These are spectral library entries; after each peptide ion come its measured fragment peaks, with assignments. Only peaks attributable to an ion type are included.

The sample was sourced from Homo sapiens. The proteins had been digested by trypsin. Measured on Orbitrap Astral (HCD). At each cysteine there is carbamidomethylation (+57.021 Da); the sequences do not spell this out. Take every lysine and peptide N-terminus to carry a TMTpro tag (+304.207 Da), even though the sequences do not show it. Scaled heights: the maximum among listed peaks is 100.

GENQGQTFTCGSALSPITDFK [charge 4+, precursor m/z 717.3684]
[120.080, 60.8] <Imm-F>,[183.148, 68.9] <int. PI-CO>,[211.143, 31.2] <int. PI>,
[362.237, 24.8] <b1>,[451.320, 100.0] <y1>,[491.276, 23.1] <b2>,
[598.387, 47.4] <y2>,[605.320, 39.2] <b3>,[713.417, 25.4] <y3>,
[733.378, 26.5] <b4>,[790.400, 43.6] <b5>,[814.460, 70.4] <y4>,
[918.457, 57.2] <b6>,[1001.493, 17.3] <b7-H2O>,[1024.599, 49.6] <y6>
Assignment confidence: 0.99

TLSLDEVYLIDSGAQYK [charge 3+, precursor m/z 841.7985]
[136.075, 100.0] <Imm-Y>,[245.075, 21.1] <int. DE>,[277.154, 21.4] <int. YL>,
[406.260, 24.0] <b1>,[451.319, 98.4] <y1>,[606.374, 48.7] <b3>,
[719.458, 26.6] <b4>,[742.444, 30.3] <y3>,[834.482, 42.6] <b5>,
[963.527, 88.6] <b6>,[1062.594, 53.3] <b7>,[1225.664, 22.0] <b8>,
[1338.748, 22.3] <b9>
Assignment confidence: 0.99

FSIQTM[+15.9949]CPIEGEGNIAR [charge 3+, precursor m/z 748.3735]
[183.149, 35.4] <int. PI-CO>,[211.143, 23.4] <int. PI>,[246.156, 27.1] <y2>,
[521.302, 19.3] <b2-H2O>,[530.304, 32.8] <y5>,[539.316, 55.2] <b2>,
[652.397, 33.6] <b3>,[716.367, 100.0] <y7>,[780.455, 57.3] <b4>,
[827.399, 18.9] <y8-H2O>,[845.408, 77.8] <y8>,[881.507, 19.8] <b5>,
[958.493, 37.1] <y9>,[1055.543, 87.2] <y10>
Assignment confidence: 0.99